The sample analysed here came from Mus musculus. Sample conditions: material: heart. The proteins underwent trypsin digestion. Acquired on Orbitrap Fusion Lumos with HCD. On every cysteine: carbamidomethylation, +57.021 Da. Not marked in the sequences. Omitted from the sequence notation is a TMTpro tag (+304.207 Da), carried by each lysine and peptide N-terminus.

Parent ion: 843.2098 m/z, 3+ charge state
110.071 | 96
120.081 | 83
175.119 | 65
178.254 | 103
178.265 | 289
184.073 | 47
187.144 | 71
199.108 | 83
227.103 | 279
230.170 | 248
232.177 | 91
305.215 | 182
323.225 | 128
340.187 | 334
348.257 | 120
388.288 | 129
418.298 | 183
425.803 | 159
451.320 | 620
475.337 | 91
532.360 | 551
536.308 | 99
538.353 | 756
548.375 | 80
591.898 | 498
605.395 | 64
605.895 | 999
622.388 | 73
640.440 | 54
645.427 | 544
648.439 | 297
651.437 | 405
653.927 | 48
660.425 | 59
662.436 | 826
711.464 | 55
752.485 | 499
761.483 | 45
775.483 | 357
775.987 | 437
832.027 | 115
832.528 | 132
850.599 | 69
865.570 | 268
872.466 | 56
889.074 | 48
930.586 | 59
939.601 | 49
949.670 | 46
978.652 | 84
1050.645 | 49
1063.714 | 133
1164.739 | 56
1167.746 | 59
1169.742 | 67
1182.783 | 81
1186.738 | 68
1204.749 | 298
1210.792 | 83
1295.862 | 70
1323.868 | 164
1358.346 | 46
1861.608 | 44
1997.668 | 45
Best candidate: LKVNFLPEIITLSK
Probability correct: 99%
Alternative assignments: none found
Monoisotopic mass: 2526.5971 Da; Bonds covered: 12 of 13; From protein: Cytoplasmic dynein 1 heavy chain 1 (Dync1h1, Q9JHU4); Location: 733-746; Protein's organism: Mus musculus; Neutral mass: 2526.608 Da
Peaks accounted for:
110.071 | 96 ?
120.081 | 83 immonium F
175.119 | 65 ?
178.254 | 103 ?
178.265 | 289 ?
184.073 | 47 ?
187.144 | 71 ?
199.108 | 83 internal PE-CO
227.103 | 279 internal PE
230.170 | 248 ?
232.177 | 91 ?
305.215 | 182 cleaved tag
323.225 | 128 ?
340.187 | 334 internal LPE
348.257 | 120 ?
388.288 | 129 ?
418.298 | 183 b1
425.803 | 159 b2++
451.320 | 620 y1
475.337 | 91 b3++
532.360 | 551 b4++
536.308 | 99 ?
538.353 | 756 y2
548.375 | 80 ?
591.898 | 498 ?
605.395 | 64 ?
605.895 | 999 b5++
622.388 | 73 ?
640.440 | 54 ?
645.427 | 544 ?
648.439 | 297 ?
651.437 | 405 y3
653.927 | 48 b6-NH3++
660.425 | 59 ?
662.436 | 826 b6++
711.464 | 55 ?
752.485 | 499 y4
761.483 | 45 ?
775.483 | 357 b8++
775.987 | 437 b8++ isotope
832.027 | 115 b9++
832.528 | 132 b9++ isotope
850.599 | 69 b2
865.570 | 268 y5
872.466 | 56 ?
889.074 | 48 ?
930.586 | 59 b11-NH3++
939.601 | 49 ?
949.670 | 46 b3
978.652 | 84 y6
1050.645 | 49 ?
1063.714 | 133 b4
1164.739 | 56 ?
1167.746 | 59 ?
1169.742 | 67 ?
1182.783 | 81 a5
1186.738 | 68 y8-H2O
1204.749 | 298 y8
1210.792 | 83 b5
1295.862 | 70 a6
1323.868 | 164 b6
1358.346 | 46 ?
1861.608 | 44 ?
1997.668 | 45 ?